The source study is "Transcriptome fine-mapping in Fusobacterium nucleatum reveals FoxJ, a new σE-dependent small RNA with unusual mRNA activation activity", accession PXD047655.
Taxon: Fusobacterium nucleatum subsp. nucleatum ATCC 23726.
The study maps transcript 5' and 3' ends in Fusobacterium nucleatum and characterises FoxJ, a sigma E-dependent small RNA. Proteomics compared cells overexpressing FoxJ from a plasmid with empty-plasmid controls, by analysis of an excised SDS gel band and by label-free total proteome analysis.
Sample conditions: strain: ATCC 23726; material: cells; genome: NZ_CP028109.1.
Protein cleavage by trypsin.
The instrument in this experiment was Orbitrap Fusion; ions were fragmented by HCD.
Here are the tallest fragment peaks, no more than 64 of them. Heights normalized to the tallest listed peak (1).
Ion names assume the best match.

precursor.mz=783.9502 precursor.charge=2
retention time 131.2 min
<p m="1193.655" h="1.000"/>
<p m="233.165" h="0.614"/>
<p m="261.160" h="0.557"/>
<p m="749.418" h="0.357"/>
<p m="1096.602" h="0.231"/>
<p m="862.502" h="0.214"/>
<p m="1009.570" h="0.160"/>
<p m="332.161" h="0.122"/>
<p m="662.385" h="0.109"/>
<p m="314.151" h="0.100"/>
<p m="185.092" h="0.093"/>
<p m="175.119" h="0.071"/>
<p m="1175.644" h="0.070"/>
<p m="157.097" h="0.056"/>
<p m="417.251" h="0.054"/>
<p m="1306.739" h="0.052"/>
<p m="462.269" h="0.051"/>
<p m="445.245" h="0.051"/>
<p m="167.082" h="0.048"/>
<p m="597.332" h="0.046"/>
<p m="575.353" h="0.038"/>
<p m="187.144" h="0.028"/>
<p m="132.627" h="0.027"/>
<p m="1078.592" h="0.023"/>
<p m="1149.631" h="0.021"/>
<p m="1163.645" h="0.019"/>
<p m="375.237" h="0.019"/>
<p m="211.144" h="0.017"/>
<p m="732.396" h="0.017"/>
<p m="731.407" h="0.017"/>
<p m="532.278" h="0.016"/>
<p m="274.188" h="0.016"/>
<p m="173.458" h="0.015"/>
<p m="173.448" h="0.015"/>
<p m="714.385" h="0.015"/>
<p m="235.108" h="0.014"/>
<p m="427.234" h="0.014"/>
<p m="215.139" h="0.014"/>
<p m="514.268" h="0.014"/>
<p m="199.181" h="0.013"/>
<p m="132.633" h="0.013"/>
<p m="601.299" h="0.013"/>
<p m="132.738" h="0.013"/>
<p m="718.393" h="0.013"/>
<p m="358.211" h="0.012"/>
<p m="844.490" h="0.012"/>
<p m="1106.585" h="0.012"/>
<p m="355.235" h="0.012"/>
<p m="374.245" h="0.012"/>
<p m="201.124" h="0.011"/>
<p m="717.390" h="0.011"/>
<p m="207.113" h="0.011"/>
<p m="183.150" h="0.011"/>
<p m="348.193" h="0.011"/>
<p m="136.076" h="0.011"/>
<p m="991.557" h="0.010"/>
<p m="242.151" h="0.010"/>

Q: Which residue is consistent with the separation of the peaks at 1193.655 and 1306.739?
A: The interval measures 113.084 and matches leucine or isoleucine (L/I), residue mass 113.084.

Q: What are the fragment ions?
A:
mz,ion
175.119,y1 +R
274.188,y2 +V
375.237,y3 +T
462.269,y4 +S
575.353,y5 +L
662.385,y6 +S
749.418,y7 +S
862.502,y8 +L
1009.570,y9 +F
1096.602,y10 +S
1193.655,y11 +P
597.332,y11²⁺
1306.739,y12 +I
261.160,b2 +IF
374.245,b3 +I
358.211,y3-NH3
445.245,y4-NH3
731.407,y7-H2O
732.396,y7-NH3
844.490,y8-H2O
991.557,y9-H2O
1078.592,y10-H2O
1175.644,y11-H2O
233.165,a2
157.097,PS-CO internal
167.082,PS-H2O internal
183.150,IP-CO internal
185.092,PS internal
201.124,LS internal
207.113,SF-CO internal
211.144,IP internal
235.108,SF internal
314.151,PSF-H2O internal
332.161,PSF internal
348.193,SFL internal
532.278,PSFLS internal

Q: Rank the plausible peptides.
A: {"IFIPSFLSSLSTVR": "99%"}

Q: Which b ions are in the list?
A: b2 and b3.

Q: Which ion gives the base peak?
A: The signal at m/z 1193.655 corresponds to y11, namely the last 11 residues (PSFLSSLSTVR), charge 1+.

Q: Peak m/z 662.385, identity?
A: m/z 662.385, ion y6, the last 6 residues (SLSTVR), charge 1+.

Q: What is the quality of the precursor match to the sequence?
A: The calculated m/z comes out at 783.9481, for an error of +2.6 ppm.